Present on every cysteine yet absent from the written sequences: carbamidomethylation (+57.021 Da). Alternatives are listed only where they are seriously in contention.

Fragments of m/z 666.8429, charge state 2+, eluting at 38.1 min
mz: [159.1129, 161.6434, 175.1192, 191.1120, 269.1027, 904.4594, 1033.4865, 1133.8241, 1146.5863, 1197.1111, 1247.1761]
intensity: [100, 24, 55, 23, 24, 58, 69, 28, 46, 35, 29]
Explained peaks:
m/z 175.1192: y1
m/z 904.4594: y7
m/z 1033.4865: y8
m/z 1146.5863: y9
m/z 159.1129: a2
Putative IDs:
* SVIEDDWSLIR, probability 0.90
Precursor mass error: -0.7 ppm
Intensity explained: 67%
Cleavages seen: 4 of 10
Order not fixed by the main ion series: S1-V2, D5-I10

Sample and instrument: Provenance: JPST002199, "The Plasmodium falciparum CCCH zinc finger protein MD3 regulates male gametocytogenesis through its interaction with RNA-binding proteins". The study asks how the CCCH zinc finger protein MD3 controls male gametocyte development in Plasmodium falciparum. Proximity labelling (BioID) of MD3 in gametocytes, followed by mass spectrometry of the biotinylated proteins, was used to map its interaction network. Sample conditions: organism: Plasmodium falciparum. The peptides come from proteins digested with trypsin. The spectra were recorded with HCD fragmentation.